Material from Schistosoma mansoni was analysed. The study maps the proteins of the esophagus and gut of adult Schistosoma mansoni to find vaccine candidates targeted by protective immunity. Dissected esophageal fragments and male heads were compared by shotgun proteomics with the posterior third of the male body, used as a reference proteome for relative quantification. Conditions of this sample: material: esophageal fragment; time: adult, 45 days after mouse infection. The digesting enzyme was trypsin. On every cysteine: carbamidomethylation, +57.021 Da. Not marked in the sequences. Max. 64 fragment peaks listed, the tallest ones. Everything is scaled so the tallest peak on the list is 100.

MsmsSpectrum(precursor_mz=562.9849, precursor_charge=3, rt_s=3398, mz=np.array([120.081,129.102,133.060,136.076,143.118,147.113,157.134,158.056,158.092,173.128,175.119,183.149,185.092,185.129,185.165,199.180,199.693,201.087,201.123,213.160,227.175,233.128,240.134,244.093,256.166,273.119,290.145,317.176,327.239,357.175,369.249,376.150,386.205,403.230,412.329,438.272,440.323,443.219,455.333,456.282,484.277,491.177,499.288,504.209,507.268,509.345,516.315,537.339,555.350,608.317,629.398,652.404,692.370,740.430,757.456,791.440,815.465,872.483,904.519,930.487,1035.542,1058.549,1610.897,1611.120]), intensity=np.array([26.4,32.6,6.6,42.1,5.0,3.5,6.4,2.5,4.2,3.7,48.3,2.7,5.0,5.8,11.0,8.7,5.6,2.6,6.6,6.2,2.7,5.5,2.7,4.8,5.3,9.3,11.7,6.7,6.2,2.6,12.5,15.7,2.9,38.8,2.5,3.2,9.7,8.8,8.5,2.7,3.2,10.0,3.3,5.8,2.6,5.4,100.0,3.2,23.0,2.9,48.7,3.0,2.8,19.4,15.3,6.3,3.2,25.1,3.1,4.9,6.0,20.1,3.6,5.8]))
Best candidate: VKVIDPYDQILLDR
P(correct): 95%
Mods: none
Chemical formula: C77H127N19O23
Calculated monoisotopic mass: 1685.9352 Da
Mass error: -1.4 ppm
Ions assigned: 136.076: imm(Y), 158.092: y1-NH3, 175.119: y1, 185.165: internal VI-CO, 199.180: internal IL-CO, 213.160: internal VI, 227.175: internal IL, 244.093: internal DQ, 273.119: y2-NH3, 290.145: y2, 327.239: b3, 357.175: internal DQI, 376.150: internal DPY, 386.205: y3-NH3, 403.230: y3, 412.329: a4, 440.323: b4, 456.282: internal KVID, 491.177: internal DPYD, 499.288: y4-NH3, 504.209: internal PYDQ, 516.315: y4, 537.339: b5-H2O, 555.350: b5, 629.398: y5, 652.404: b6, 740.430: y6-NH3, 757.456: y6, 815.465: b7, 872.483: y7, 930.487: b8, 1035.542: y8, 1058.549: b9